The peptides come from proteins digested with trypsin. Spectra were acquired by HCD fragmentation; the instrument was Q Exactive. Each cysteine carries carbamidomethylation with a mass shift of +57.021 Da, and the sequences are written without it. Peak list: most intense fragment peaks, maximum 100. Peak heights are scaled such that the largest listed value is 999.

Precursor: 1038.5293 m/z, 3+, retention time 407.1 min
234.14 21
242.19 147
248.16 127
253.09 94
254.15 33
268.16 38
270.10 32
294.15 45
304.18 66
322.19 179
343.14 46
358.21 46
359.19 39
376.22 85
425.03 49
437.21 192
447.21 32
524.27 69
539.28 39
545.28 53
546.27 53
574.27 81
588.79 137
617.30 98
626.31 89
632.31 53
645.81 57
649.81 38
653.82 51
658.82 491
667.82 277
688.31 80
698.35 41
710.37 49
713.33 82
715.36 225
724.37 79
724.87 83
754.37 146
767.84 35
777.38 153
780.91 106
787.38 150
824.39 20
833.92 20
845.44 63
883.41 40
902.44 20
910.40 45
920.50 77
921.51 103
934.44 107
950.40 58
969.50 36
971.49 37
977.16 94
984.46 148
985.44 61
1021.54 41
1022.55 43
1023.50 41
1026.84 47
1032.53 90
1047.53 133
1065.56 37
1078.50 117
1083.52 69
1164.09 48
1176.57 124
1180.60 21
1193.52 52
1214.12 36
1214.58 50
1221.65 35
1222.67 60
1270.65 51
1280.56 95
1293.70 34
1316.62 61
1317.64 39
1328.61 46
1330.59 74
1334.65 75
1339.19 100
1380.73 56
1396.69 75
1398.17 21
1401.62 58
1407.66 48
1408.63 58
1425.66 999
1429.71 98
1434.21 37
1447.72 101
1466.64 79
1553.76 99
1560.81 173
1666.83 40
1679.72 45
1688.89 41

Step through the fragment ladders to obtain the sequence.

The neutral mass calculated from the precursor m/z 1038.5293 and charge 3+ is 3112.566 Da.

The y ladder begins at 19.018 (water plus a proton) and is read from the C-terminus:
y2 248.16: +229.14 = a gap that may be K + T (this step gives no order)
y3 376.22: +128.06 = Q
y4 539.28: +163.06 = Y
y5 626.31: +87.03 = S
y? 754.37: +128.06 = a gap that may be Q, or A + G (this step gives no order)
y? 883.41: +129.04 = E
y? 984.46: +101.05 = T
y? 1083.52: +99.06 = V
y? 1214.58: +131.06 = M
y? 1328.61: +114.03 = N
y? 1425.66: +97.05 = P
y? 1553.76: +128.10 = K
y? 1666.83: +113.07 = L/I
Taking the last y ion from MH+ leaves 1446.74 = a stretch that the mass alone does not identify

The b ladder begins at 1.007 (a proton) and is read from the N-terminus:
b? 322.19: +321.18 = a stretch that the mass alone does not identify
b? 437.21: +115.02 = D
b? 574.27: +137.06 = H
b? 688.31: +114.04 = N
b? 787.38: +99.07 = V
b? 934.44: +147.06 = F
b? 1047.53: +113.09 = L/I
b? 1176.57: +129.04 = E
b? 1334.65: +158.08 = a gap that may be A + S, or G + T (this step gives no order)
b? 1447.72: +113.07 = L/I
b? 1560.81: +113.09 = L/I
b? 1688.89: +128.08 = K

From these steps alone: [321.18 Da]DHNVFLE[158.08 Da]LLKPNMVTE[128.06 Da]SYQ[229.14 Da]. Leu and Ile weigh the same, so both are written L.

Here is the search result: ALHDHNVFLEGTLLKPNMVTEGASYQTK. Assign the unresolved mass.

321.18: ALH, 321.180 by calculation
158.08: GT, 158.069 by calculation
128.06: GA, 128.059 by calculation
229.14: TK, 229.143 by calculation
The whole peptide comes to 3112.565 Da, against 3112.566 measured.

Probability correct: 0.99
Explained peaks: {"248.16": "y2", "376.22": "y3", "539.28": "y4", "626.31": "y5", "754.37": "y7", "883.41": "y8", "984.46": "y9", "1083.52": "y10", "1214.58": "y11", "1328.61": "y12", "1425.66": "y13", "713.33": "y13++", "1553.76": "y14", "777.38": "y14++", "1666.83": "y15", "833.92": "y15++", "969.50": "y18++", "1164.09": "y21++", "1270.65": "y23++", "1339.19": "y24++", "1396.69": "y25++", "322.19": "b3", "437.21": "b4", "574.27": "b5", "688.31": "b6", "787.38": "b7", "934.44": "b8", "1047.53": "b9", "524.27": "b9++", "1176.57": "b10", "588.79": "b10++", "617.30": "b11++", "1334.65": "b12", "667.82": "b12++", "1447.72": "b13", "724.37": "b13++", "1560.81": "b14", "780.91": "b14++", "1688.89": "b15", "1065.56": "b19++", "1180.60": "b21++", "358.21": "y3-H2O", "359.19": "y3-NH3", "1407.66": "y13-H2O", "1408.63": "y13-NH3", "304.18": "b3-H2O", "1316.62": "b12-H2O", "658.82": "b12-H2O++", "1429.71": "b13-H2O", "715.36": "b13-H2O++", "546.27": "a5", "1032.53": "precursor-H2O+++", "242.19": "internal LK", "253.09": "internal HD", "343.14": "internal PNM", "724.87": "b13++ isotope"}